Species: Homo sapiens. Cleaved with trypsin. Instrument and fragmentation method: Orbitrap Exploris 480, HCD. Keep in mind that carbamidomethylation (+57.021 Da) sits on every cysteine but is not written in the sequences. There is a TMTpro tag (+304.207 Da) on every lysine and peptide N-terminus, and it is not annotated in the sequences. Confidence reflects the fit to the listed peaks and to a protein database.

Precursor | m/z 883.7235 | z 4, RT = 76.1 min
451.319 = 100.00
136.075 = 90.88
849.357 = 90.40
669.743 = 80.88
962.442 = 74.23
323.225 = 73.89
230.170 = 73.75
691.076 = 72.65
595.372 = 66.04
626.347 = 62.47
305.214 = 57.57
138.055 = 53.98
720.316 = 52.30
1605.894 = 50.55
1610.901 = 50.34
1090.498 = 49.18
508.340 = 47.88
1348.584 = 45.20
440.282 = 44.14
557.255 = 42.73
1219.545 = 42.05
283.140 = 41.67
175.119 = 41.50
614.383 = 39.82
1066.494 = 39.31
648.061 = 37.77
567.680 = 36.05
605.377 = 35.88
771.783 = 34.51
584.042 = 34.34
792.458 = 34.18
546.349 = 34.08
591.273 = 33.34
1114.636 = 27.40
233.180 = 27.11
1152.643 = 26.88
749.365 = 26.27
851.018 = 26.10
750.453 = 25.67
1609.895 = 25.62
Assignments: no ion series assigned
Candidate sequences: none found